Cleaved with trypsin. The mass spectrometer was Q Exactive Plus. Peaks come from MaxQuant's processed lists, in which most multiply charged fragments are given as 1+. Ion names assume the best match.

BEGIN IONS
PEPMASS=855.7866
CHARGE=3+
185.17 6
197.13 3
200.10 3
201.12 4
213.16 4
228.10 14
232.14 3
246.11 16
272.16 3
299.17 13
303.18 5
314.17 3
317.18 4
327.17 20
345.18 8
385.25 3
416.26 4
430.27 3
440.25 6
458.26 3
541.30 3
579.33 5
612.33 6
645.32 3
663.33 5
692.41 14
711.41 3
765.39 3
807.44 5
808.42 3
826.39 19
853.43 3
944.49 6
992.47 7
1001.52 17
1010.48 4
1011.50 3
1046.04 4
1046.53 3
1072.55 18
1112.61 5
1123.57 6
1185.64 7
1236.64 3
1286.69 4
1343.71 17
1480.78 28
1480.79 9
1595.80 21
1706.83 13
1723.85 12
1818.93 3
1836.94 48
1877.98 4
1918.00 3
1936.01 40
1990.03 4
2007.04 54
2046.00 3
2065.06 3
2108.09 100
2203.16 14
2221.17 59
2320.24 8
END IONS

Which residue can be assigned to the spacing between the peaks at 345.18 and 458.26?
Here the gap is 113.08, a match for leucine or isoleucine (L/I) with its residue mass of 113.08.

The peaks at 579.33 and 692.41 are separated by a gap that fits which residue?
The residue matching the gap of 113.08 is leucine or isoleucine (L/I), residue mass 113.08.

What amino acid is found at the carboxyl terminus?
Arginine (R).

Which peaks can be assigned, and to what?
y2 (232.14); y3 (303.18); y4 (416.26); y5 (579.33); y6 (692.41); y7 (807.44); y9 (1001.52); y10 (1072.55); y11 (1185.64); y12 (1286.69); y13 (1343.71); y14 (1480.78); y15 (1595.80); y16 (1723.85); y17 (1836.94); y18 (1936.01); y19 (2007.04); y20 (2108.09); y21 (2221.17); y22 (2320.24); b3 (246.11); b4 (345.18); b5 (458.26); y16-17 (1706.83); y16-18(2+) (853.43); y17-18 (1818.93); y18-18 (1918.00); y19-17 (1990.03); y20-17(2+) (1046.04); y21-18 (2203.16); b3-18 (228.10); b4-18 (327.17); b5-18 (440.25); b6-18 (541.30); b7-18 (612.33); b8-18 (711.41); b22-17(2+) (1123.57); a4 (317.18); a5 (430.27); internal VL-28 (185.17); internal TV (201.12); internal VL (213.16); internal TAV (272.16); internal VLTA (385.25)

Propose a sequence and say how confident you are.
SGTVLTAVLQDHGTLAGHDIYIAGR
How sure: 0.99
Runners-up: none

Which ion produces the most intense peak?
What appears at m/z 2108.09 is y20, namely the last 20 residues (TAVLQDHGTLAGHDIYIAGR), charge 1+.